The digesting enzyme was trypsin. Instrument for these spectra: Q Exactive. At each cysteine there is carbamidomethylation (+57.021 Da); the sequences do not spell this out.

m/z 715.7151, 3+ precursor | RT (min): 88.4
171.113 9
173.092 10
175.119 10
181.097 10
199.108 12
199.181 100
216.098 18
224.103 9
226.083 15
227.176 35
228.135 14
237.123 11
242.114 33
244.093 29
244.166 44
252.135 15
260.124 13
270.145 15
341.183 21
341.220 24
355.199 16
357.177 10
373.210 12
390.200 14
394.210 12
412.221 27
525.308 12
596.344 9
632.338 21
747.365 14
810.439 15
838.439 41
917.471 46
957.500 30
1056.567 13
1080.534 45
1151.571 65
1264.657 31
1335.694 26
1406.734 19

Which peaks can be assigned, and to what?
y4 at 390.200; y6 +NK at 632.338; y7 +D at 747.365; y9 +GL at 917.471; y10 +Y at 1080.534; y11 +A at 1151.571; y12 +I at 1264.657; y13 +A at 1335.694; y14 +A at 1406.734; y17^2 +PTA at 838.439; b2 +II at 227.176; b3 +N at 341.220; b8 at 810.439; a2 at 199.181; int GL at 171.113; int TA at 173.092; int PT-H2O at 181.097; int PT at 199.108; int NE-CO at 216.098; int NE-H2O at 226.083; int IN at 228.135; int NE at 244.093; int PTA-H2O at 252.135; int PTA at 270.145; int PTAA at 341.183; int INE at 357.177; int PTAAA at 412.221; int PTAAAI at 525.308

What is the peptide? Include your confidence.
IINEPTAAAIAYGLDNKGGEK, high

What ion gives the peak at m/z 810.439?
The peak at m/z 810.439 is b8: the first 8 residues (IINEPTAA), charge 1+.

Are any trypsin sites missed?
Uncut after K17; total 1.

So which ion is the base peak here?
m/z 199.181 is assigned as a2, that is, the first 2 residues (II), charge 1+, minus CO.